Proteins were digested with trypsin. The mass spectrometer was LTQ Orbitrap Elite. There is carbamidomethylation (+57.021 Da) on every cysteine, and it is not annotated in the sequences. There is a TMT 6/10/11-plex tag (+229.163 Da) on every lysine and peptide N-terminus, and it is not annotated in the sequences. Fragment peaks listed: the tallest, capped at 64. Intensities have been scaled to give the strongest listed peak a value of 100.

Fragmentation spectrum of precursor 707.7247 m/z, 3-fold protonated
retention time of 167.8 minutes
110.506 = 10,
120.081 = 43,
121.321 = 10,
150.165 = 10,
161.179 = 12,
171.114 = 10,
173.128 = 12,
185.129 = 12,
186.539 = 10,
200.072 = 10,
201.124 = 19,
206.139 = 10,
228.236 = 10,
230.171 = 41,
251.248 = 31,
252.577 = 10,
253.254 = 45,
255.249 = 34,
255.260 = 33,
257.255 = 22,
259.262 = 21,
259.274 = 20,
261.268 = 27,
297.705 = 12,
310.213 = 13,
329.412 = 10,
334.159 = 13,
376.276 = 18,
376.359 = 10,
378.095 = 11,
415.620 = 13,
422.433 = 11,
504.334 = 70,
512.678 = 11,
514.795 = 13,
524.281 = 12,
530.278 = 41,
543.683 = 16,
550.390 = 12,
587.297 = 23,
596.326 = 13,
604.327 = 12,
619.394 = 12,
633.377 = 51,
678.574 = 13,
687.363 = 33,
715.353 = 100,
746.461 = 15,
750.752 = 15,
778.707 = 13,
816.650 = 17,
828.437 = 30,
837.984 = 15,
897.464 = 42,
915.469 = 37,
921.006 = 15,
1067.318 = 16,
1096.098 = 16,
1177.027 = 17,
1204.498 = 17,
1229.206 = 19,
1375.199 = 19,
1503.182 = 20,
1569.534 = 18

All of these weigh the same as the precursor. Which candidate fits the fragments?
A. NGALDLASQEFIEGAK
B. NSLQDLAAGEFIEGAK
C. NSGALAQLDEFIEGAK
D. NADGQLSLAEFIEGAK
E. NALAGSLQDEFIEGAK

D, i.e. NADGQLSLAEFIEGAK.

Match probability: 0.99
Interpreted peaks: 120.081 (imm. F), 230.171 (tag ion), 376.276 (y1), 504.334 (y3), 530.278 (b3), 587.297 (b4), 633.377 (y4), 687.363 (a5), 715.353 (b5), 746.461 (y5), 828.437 (b6), 897.464 (b7-H2O), 915.469 (b7)